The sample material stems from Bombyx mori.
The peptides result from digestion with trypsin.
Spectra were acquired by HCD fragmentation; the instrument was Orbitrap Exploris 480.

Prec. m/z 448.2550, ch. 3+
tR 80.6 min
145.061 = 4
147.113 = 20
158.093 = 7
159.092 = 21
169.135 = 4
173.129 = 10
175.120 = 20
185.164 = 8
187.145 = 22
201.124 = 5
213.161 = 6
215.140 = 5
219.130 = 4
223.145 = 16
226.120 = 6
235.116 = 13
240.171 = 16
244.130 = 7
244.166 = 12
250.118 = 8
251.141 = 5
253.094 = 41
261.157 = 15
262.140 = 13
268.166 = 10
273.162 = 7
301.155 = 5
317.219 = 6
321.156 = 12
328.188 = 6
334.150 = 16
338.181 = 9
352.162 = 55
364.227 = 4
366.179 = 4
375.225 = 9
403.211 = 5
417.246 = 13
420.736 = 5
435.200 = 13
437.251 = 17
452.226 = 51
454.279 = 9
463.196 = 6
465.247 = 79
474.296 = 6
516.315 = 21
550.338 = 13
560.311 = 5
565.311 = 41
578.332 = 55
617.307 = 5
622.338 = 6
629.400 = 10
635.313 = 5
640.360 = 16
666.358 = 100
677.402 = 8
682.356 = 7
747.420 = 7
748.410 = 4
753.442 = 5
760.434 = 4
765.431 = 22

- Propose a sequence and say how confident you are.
  HDVILVTLNYR
Confidence: confident

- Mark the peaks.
  y(1)-NH3+ at 158.09; int(VT-CO) at 173.13; y(1)+ at 175.12; int(VI-CO) at 185.16; int(TL-CO) at 187.15; int(VT) at 201.12; int(VI) at 213.16; int(TL) at 215.14; b(2)+ at 253.09; y(2)-NH3+ at 321.16; int(DVI) at 328.19; b(3)-H2O+ at 334.15; y(2)+ at 338.18; b(3)+ at 352.16; y(9)+++ at 364.23; y(3)-NH3+ at 435.20; a(4)+ at 437.25; y(3)+ at 452.23; b(4)+ at 465.25; a(5)+ at 550.34; y(4)+ at 565.31; b(5)+ at 578.33; y(5)+ at 666.36; b(6)+ at 677.40; y(6)-H2O+ at 747.42; b(7)-H2O+ at 760.43; y(6)+ at 765.43